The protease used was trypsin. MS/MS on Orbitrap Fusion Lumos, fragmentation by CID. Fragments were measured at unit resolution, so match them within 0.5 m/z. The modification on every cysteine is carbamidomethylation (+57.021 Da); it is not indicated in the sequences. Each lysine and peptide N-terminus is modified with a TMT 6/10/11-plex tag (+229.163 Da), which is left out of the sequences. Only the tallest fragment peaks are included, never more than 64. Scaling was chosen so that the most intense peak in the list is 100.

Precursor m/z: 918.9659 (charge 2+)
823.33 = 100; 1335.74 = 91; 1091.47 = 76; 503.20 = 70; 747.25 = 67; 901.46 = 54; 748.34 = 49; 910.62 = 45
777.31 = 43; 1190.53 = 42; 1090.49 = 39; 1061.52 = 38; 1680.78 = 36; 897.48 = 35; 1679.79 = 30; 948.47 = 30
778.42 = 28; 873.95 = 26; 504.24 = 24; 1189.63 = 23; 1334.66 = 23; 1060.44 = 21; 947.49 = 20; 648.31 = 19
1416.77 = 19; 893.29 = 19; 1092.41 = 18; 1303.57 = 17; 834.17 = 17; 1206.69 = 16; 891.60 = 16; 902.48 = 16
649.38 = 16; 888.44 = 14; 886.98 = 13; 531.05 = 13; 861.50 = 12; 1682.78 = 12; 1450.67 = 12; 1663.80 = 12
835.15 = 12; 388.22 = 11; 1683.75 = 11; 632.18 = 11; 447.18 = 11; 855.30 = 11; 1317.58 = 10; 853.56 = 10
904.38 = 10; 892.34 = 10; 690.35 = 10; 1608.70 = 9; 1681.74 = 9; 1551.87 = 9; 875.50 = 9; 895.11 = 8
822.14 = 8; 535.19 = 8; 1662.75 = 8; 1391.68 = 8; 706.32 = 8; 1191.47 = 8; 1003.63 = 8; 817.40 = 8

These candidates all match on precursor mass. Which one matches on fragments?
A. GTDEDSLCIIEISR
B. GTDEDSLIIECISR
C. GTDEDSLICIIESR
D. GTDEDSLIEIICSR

D
Matched ions (b and y): 11 for A, 13 for B, 13 for C and 15 for D.

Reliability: 99%
Peaks accounted for: 388.22 -> b(2), 503.20 -> b(3), 504.24 -> b(3) isotope, 535.19 -> y(4), 632.18 -> b(4), 648.31 -> y(5), 747.25 -> b(5), 777.31 -> y(6), 778.42 -> y(6) isotope, 817.40 -> b(6)-NH3, 834.17 -> b(6), 835.15 -> b(6) isotope, 947.49 -> b(7), 1003.63 -> y(8), 1060.44 -> b(8), 1090.49 -> y(9), 1189.63 -> b(9), 1317.58 -> y(11)-NH3, 1334.66 -> y(11), 1662.75 -> b(13)